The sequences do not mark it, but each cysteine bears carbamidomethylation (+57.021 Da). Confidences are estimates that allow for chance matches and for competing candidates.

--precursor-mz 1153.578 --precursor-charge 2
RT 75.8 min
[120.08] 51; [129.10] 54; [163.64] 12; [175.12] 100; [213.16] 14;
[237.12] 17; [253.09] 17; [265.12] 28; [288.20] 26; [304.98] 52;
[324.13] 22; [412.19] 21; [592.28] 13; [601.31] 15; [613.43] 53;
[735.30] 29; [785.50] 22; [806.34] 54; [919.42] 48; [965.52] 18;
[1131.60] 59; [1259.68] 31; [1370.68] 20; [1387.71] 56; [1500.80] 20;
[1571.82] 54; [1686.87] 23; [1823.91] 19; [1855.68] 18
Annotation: 175.12 -> y1 +R | 288.20 -> y2 +L | 613.43 -> y5 +IVL | 785.50 -> y7 +GD | 1131.60 -> y10 +CSV | 1259.68 -> y11 +Q | 1387.71 -> y12 +Q | 1500.80 -> y13 +L | 1571.82 -> y14 +A | 1686.87 -> y15 +D | 1823.91 -> y16 +H | 265.12 -> b2 +TY | 412.19 -> b3 +F | 735.30 -> b6 +AHD | 806.34 -> b7 +A | 919.42 -> b8 +L | 1370.68 -> y12-17 | 237.12 -> a2 | 213.16 -> internal-IV | 253.09 -> internal-HD | 324.13 -> internal-AHD | 120.08 -> imm. F
Potential peptides: {"TYFAHDALQQCSVGDIVLLR": "99%"}
Mods: only the fixed ones | Molecular formula: C102H160N28O31S | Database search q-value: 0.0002 | Taxon: Mus musculus | Measured neutral mass: 2305.141 Da | Order not shown by the fragments: T1-Y2, C11-V13, G14-D15, I16-L18

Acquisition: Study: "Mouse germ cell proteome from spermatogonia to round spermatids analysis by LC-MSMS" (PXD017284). Material from Mus musculus was analysed. Sample details: material: male germ cells; fraction: fraction 4. The protease used was trypsin. MS2 spectra: HCD, acquired on Q Exactive HF.